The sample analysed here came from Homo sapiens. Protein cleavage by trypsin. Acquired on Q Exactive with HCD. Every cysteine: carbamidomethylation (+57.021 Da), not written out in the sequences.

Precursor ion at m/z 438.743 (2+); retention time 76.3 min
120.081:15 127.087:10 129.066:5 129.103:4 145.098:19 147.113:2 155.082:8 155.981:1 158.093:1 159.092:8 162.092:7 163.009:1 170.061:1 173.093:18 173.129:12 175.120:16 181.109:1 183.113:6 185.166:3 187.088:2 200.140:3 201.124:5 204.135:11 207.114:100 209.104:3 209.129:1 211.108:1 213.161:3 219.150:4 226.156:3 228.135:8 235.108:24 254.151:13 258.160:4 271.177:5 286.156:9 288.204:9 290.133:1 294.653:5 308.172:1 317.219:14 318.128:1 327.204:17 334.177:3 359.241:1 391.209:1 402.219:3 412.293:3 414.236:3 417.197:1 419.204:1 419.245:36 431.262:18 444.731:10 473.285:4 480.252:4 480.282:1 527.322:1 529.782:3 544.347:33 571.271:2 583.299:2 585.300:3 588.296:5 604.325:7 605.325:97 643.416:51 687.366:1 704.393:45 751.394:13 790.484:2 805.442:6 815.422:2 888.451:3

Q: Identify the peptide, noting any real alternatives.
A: ATVWMLR
Match probability: 0.99

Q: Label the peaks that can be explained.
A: 145.098 [a2], 155.082 [b2-H2O], 158.093 [y1-NH3], 159.092 [Imm-W], 173.093 [b2], 175.120 [y1], 254.151 [b3-H2O], 271.177 [y2-NH3], 288.204 [y2], 294.653 [y4-NH3++], 402.219 [y3-NH3], 417.197 [VWM internal], 419.245 [y3], 571.271 [b5-H2O], 588.296 [y4-NH3], 605.325 [y4], 687.366 [y5-NH3], 704.393 [y5], 805.442 [y6]

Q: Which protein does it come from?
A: Chondroitin sulfate proteoglycan 4 (CSPG4, Q6UVK1), residues 782 to 788.